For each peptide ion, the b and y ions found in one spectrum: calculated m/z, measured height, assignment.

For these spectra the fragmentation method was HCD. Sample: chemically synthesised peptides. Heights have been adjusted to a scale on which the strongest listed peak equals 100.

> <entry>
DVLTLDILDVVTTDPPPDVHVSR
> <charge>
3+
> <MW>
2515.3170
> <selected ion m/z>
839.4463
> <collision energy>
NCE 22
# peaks
(175.119, 2) = y1
(215.103, 54) = b2
(262.151, 2) = y2
(328.187, 35) = b3
(429.234, 32) = b4
(453.743, 5) = y8++
(498.278, 3) = y4
(502.270, 100) = y9++
(542.318, 7) = b5
(559.783, 6) = y10++
(597.347, 4) = y5
(610.307, 4) = y11++
(657.345, 11) = b6
(660.831, 14) = y12++
(710.365, 9) = y13++
(759.899, 4) = y14++
(770.429, 14) = b7
(809.426, 3) = y7
(817.413, 22) = y15++
(873.955, 26) = y16++
(883.513, 7) = b8
(906.479, 8) = y8
(930.497, 12) = y17++
(988.010, 55) = y18++
(998.540, 3) = b9
(1003.532, 75) = y9
(1044.552, 43) = y19++
(1095.076, 67) = y20++
(1097.609, 8) = b10
(1118.559, 8) = y10
(1151.618, 40) = y21++
(1196.677, 6) = b11
(1219.607, 3) = y11
(1320.654, 5) = y12
(1419.723, 2) = y13
$$$$

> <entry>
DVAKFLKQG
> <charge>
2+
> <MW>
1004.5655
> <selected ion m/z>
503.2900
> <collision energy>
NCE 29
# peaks
(204.098, 93) = y2
(215.103, 82) = b2
(286.140, 24) = b3
(332.193, 45) = y3
(360.724, 19) = y6++
(396.242, 79) = y7++
(401.745, 7) = b7++
(414.235, 29) = b4
(445.277, 25) = y4
(445.777, 73) = y8++
(465.774, 92) = b8++
(561.303, 52) = b5
(592.345, 60) = y5
(674.387, 100) = b6
(720.440, 44) = y6
(791.477, 79) = y7
(802.482, 73) = b7
$$$$

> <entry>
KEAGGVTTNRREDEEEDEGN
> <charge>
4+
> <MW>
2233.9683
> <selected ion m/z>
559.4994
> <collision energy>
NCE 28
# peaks
(133.061, 45) = y1
(190.082, 14) = y2
(258.145, 2) = b2
(329.182, 1) = b3
(443.225, 2) = b5
(472.239, 1) = b13+++
(515.253, 1) = b14+++
(542.293, 1) = b6
(558.268, 6) = b15+++
(601.282, 17) = b16+++
(639.624, 85) = b17+++
(682.638, 72) = b18+++
(701.646, 100) = b19+++
(707.855, 5) = b13++
(901.419, 1) = b16++
(958.933, 2) = b17++
$$$$

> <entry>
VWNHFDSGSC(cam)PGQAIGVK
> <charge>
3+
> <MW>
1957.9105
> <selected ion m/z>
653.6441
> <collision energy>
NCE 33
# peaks
(147.113, 10) = y1
(246.181, 2) = y2
(286.155, 3) = b2
(303.203, 16) = y3
(385.232, 38) = y8++
(416.287, 10) = y4
(465.247, 5) = y9++
(472.206, 2) = b8++
(487.324, 11) = y5
(537.257, 6) = b4
(615.382, 7) = y6
(672.404, 23) = y7
(684.325, 9) = b5
(769.457, 100) = y8
(799.352, 10) = b6
(886.384, 7) = b7
(929.487, 2) = y9
(943.406, 11) = b8
(1030.438, 12) = b9
$$$$

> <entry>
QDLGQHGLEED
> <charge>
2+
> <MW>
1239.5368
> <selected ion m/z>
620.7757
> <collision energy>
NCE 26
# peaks
(134.045, 92) = y1
(244.093, 89) = b2
(263.087, 63) = y2
(357.177, 37) = b3
(392.130, 31) = y3
(489.736, 22) = b9++
(554.257, 50) = b10++
(699.294, 58) = y6
(736.337, 18) = b7
(849.421, 47) = b8
(884.374, 87) = y8
(978.464, 73) = b9
(997.458, 100) = y9
(1112.485, 51) = y10
$$$$

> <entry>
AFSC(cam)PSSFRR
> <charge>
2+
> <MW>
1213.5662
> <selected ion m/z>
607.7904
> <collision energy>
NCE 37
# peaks
(175.119, 100) = y1
(219.113, 72) = b2
(306.145, 21) = b3
(375.206, 49) = y6++
(455.222, 24) = y7++
(498.738, 40) = y8++
(565.320, 5) = y4
(572.272, 30) = y9++
(652.353, 7) = y5
(749.405, 38) = y6
(909.436, 10) = y7
(996.468, 13) = y8
(1040.462, 12) = b9
$$$$

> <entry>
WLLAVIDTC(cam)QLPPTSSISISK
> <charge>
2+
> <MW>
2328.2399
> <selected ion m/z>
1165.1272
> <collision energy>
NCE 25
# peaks
(234.145, 5) = y2
(413.255, 3) = b3
(434.261, 6) = y4
(484.292, 5) = b4
(583.360, 14) = b5
(696.444, 4) = b6
(1016.562, 100) = y10
(1129.646, 6) = y11
(1200.608, 14) = b10
(1257.705, 5) = y12
(1313.692, 35) = b11
(1417.736, 9) = y13
(1518.783, 4) = y14
(1633.810, 15) = y15
(1746.894, 10) = y16
$$$$

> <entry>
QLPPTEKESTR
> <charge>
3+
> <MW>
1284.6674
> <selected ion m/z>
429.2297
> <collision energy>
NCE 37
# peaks
(175.119, 31) = y1
(182.103, 1) = y3++
(242.150, 5) = b2
(276.167, 7) = y2
(310.672, 10) = y5++
(339.203, 1) = b3
(363.199, 47) = y3
(375.193, 4) = y6++
(425.717, 23) = y7++
(474.243, 100) = y8++
(492.241, 68) = y4
(522.770, 62) = y9++
(620.336, 53) = y5
(749.379, 50) = y6
(850.427, 64) = y7
(947.479, 63) = y8
$$$$